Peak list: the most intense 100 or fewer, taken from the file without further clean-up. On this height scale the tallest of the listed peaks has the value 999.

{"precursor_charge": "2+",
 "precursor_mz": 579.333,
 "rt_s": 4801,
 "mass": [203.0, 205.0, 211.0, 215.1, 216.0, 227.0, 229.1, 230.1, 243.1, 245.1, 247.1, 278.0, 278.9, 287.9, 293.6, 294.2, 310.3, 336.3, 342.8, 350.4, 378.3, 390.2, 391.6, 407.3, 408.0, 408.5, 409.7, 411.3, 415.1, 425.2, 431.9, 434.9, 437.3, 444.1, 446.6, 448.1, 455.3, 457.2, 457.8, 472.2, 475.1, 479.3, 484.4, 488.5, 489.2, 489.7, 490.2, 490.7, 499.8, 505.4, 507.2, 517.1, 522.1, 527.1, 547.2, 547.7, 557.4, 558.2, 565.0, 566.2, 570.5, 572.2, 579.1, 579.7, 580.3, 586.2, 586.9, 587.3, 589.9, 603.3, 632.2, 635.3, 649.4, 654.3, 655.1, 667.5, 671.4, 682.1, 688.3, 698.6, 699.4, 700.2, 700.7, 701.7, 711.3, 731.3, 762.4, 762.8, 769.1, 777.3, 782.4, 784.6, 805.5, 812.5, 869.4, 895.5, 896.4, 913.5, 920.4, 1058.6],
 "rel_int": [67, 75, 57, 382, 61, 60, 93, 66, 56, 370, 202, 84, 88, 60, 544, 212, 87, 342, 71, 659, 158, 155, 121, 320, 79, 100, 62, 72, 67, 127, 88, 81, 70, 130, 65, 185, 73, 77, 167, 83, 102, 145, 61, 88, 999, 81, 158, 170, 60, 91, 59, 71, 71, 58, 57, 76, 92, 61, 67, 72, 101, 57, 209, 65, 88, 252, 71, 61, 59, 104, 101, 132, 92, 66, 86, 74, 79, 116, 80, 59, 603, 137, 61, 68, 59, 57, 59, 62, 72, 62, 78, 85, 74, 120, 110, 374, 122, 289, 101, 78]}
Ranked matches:
  VM[Oxidation]GGQPLLTLI (99%)
Mods: oxidation on M2 | Calculated monoisotopic mass: 1156.6526 Da | Matched intensity: 28% | Backbone bonds with an ion: 7 of 10 | Observed mass: 1156.651 Da | Termini: one end was not made by the enzyme
Annotation:
489.2,b5
699.4,b7
895.5,b9-18
245.1,y2
913.5,b9
586.2,b6
247.1,b2
700.2,b7 13C
812.5,b8
570.5,prec-18^2+
229.1,b2-18
472.2,b5-17
1058.6,y10

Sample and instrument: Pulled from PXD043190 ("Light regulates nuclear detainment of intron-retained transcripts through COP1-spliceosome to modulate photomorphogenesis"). Organism: Arabidopsis thaliana. Sample conditions: genotype: DCS6 overexpression (YFP tag); treatment: immunoprecipitation bait DCS6 (YFP tag). The sample was digested using trypsin. Spectra were acquired by HCD fragmentation; the instrument was Orbitrap Fusion. The fragment scans are low resolution (about ±0.5 m/z).